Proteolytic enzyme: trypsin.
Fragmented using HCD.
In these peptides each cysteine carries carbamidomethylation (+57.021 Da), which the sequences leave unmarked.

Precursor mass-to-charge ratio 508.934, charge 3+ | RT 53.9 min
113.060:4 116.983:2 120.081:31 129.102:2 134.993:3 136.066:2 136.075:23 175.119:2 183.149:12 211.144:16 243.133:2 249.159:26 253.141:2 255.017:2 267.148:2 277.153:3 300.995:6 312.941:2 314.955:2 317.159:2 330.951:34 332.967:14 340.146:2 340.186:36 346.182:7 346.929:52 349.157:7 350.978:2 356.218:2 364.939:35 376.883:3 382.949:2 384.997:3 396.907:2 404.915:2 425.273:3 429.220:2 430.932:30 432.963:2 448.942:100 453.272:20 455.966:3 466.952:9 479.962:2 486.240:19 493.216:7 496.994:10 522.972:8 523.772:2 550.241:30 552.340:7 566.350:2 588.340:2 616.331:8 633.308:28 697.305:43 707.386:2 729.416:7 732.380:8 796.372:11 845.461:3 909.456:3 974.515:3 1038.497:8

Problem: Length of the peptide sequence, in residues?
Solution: 13 amino acid residues.

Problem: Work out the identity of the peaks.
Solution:
175.12 y1+ +R
346.18 y3+ +NG
493.22 y4+ +M(+15.99)
550.24 y5+ +G
697.31 y6+ +F
349.16 y6++
796.37 y7+ +V
909.46 y8+ +I
1038.50 y9+ +E
277.15 b2+ +LY
616.33 b5+ +PLE
729.42 b6+ +I
429.22 y4-CH4SO+
486.24 y5-CH4SO+
633.31 y6-CH4SO+
317.16 y6-CH4SO++
732.38 y7-CH4SO+
845.46 y8-CH4SO+
249.16 a2+
588.34 a5+
340.19 PLE internal
356.22 LEI internal
453.27 PLEI internal
552.34 PLEIV internal
120.08 F immonium
136.08 Y immonium

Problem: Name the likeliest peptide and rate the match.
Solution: LYPLEIVFGM(+15.99)NGR 99%

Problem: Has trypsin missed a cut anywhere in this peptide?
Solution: No, none.

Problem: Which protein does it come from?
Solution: Exosome complex component RRP40 (EXOSC3, Q9NQT5), residues 224 to 236.

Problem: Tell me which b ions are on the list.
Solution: b2, b5 and b6.

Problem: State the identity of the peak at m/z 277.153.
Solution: At m/z 277.153: b2+, corresponding to the first 2 residues (LY), charge 1+.